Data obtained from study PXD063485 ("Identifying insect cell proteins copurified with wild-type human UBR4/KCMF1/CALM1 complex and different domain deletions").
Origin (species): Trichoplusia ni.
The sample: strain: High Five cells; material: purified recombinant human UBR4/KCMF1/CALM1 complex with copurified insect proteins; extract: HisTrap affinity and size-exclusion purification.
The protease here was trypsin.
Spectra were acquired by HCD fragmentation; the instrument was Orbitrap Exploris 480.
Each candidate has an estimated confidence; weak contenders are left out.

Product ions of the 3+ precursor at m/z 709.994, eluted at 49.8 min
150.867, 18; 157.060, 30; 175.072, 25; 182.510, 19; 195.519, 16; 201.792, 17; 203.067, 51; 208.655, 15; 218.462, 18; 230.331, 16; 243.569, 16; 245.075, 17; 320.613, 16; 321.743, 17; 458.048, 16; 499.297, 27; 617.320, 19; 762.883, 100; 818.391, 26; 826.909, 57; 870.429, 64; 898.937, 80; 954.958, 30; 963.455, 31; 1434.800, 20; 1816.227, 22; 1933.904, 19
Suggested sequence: SDEGSQGSFQSFRSEPVQR
Confidence: 90%
Mods: none
Elemental formula: C88H134N28O34
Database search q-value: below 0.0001
Source protein: Uncharacterized protein LOC113505099 (LOC113505099, A0A7E5WSZ9)
Location: 120-138
Organism: Trichoplusia ni
Precursor neutral mass: 2126.960 Da
Order taken from the database: S1-D2, G7-F9, Q10-E15, P16-R19
Explained peaks: 499.297 (y4), 617.320 (y10^2), 762.883 (y13^2), 826.909 (y14^2), 870.429 (y15^2), 898.937 (y16^2), 963.455 (y17^2), 203.067 (b2), 818.391 (y14-NH3^2), 954.958 (y17-NH3^2), 175.072 (a2), 245.075 (internal DE)